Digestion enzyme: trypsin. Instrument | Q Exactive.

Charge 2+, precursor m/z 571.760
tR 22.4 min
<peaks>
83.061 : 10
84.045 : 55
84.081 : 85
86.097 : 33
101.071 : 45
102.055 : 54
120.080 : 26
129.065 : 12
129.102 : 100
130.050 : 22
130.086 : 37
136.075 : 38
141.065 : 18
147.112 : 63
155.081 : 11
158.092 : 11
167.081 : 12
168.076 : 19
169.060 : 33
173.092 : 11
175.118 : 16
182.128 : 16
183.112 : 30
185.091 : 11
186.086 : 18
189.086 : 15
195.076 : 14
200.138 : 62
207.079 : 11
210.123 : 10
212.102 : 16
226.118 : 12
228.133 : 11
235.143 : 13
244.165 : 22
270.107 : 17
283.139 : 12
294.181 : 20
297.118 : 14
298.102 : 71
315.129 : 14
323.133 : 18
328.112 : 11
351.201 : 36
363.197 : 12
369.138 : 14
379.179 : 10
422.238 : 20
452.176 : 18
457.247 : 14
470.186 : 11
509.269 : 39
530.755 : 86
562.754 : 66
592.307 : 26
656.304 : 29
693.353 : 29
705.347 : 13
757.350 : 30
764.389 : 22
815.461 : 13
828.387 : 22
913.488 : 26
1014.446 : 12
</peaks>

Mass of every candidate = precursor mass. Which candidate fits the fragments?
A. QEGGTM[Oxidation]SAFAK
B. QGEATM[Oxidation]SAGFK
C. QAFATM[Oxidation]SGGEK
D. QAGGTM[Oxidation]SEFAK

B
Per candidate, the matched b and y ions number 4 for A, 12 for B, 2 for C and 2 for D.

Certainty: almost certain, 99%
Assignments: 129.102 = y1-H2O | 84.081 = Imm-K-NH3 | 298.102 = b3-NH3 | 562.754 = prec-H2O++ | 147.112 = y1 | 84.045 = Imm-E-H2O | 102.055 = Imm-E | 101.071 = a1 | 509.269 = y5 | 130.086 = y1-NH3 | 351.201 = y3 | 169.060 = b2-NH3 | 757.350 = y7 | 656.304 = y6 | 693.353 = y7-CH4SO | 120.080 = Imm-F | 592.307 = y6-CH4SO | 828.387 = y8 | 764.389 = y8-CH4SO | 422.238 = y4 | 294.181 = y2 | 168.076 = b2-H2O | 186.086 = b2 | 297.118 = b3-H2O | 369.138 = b4-NH3 | 315.129 = b3 | 1014.446 = y10 | 158.092 = a2 | 470.186 = b5-NH3 | 379.179 = y7++